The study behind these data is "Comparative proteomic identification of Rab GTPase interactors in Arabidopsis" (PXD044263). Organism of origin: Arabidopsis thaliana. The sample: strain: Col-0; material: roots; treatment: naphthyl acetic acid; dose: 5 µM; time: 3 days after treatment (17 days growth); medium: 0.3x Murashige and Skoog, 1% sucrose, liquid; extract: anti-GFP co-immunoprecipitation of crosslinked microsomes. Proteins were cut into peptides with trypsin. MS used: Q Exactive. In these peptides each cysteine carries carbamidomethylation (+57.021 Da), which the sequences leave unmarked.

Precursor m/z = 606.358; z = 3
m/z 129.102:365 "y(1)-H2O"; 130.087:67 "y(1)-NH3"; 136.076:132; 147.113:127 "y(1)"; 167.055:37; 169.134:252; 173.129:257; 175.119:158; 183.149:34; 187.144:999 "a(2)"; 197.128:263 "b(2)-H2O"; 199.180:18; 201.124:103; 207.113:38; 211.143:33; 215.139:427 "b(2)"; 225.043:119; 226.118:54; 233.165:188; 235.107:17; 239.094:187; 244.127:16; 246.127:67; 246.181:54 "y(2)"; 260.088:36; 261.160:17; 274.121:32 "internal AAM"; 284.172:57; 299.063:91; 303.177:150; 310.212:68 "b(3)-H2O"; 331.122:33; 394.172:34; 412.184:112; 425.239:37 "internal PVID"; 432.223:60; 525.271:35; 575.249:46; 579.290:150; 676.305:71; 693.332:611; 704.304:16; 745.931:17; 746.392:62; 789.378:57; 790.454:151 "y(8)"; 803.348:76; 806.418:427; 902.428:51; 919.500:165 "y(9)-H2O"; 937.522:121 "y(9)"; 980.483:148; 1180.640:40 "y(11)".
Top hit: TILPVIDKFGAAMTLVK
Confidence: 90%
Not ruled out: none
Calculated monoisotopic mass: 1816.0532 Da | Explained intensity: 42% | Protein: Glycolipid transfer protein 1 (GLTP1, O22797) | Position in protein: 34-50 | Organism: Arabidopsis thaliana